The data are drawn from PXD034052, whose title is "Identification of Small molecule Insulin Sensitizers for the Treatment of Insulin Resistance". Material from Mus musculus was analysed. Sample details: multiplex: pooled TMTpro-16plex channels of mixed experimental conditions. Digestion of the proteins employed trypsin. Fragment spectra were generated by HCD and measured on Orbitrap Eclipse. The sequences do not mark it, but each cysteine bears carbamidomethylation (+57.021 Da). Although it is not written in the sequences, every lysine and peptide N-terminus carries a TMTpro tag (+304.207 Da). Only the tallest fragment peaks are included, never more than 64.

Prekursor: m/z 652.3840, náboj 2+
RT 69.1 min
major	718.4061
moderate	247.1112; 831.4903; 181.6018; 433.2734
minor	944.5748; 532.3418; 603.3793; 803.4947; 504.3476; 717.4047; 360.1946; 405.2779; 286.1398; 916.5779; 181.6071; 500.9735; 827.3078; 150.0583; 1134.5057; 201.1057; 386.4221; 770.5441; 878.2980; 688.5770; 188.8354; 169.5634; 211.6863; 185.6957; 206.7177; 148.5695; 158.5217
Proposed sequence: QVADIILPM
Estimated probability: 99%
Mods: only the fixed ones
Elemental formula: C53[13C]7H103N11[15N]2O16S
Monoisotopic mass: 1302.7542 Da
Intensity explained: 85%
Bonds covered: 8 of 8
Species: Mus musculus
Measured neutral mass: 1302.753 Da
Specificity: one end was not made by the enzyme
Residues whose order the peaks leave open: none
Labelled peaks:
y1: 150.0583
y2: 247.1112
VAD internal: 286.1398
y3: 360.1946
a1: 405.2779
b1: 433.2734
a2: 504.3476
b2: 532.3418
b3: 603.3793
b4: 718.4061
a5: 803.4947
b5: 831.4903
a6: 916.5779
b6: 944.5748